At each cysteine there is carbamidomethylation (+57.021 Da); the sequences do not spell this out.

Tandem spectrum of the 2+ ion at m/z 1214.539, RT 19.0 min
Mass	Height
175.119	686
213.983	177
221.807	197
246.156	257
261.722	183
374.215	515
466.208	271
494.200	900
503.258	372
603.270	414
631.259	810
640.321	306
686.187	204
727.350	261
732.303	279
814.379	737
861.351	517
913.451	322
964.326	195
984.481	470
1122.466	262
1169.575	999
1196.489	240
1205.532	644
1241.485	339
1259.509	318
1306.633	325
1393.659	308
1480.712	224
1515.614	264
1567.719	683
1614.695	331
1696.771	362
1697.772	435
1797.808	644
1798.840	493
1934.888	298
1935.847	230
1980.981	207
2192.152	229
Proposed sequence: (-17.03)-QSGTHHTESSSHGQAVSSHEQAR
Conf.: firm, 99%
Formula: C96H146N36O39 | Calculated mass: 2427.0548 Da | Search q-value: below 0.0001 | Protein's organism: Homo sapiens | Order not shown by the fragments: Q1-H5, G13-Q14
Labelled peaks: 175.119 [y1], 246.156 [y2], 374.215 [y3], 466.208 [a5], 494.200 [b5], 503.258 [y4], 631.259 [b6], 640.321 [y5], 727.350 [y6], 732.303 [b7], 814.379 [y7], 861.351 [b8], 913.451 [y8], 984.481 [y9], 1122.466 [b11], 1169.575 [y11], 1205.532 [precursor-18^2], 1241.485 [b12-18], 1259.509 [b12], 1306.633 [y12], 1393.659 [y13], 1480.712 [y14], 1515.614 [b15], 1567.719 [y15], 1614.695 [b16], 1696.771 [y16], 1697.772 [y16 M+1], 1797.808 [y17], 1934.888 [y18]

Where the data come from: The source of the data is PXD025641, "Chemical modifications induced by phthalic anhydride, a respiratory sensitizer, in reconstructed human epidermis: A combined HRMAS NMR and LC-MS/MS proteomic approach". Derived from Homo sapiens. Sample details: material: reconstructed human epidermis; treatment: phthalic anhydride (13C). The protein sample was treated with trypsin for digestion. Recorded on Q Exactive HF.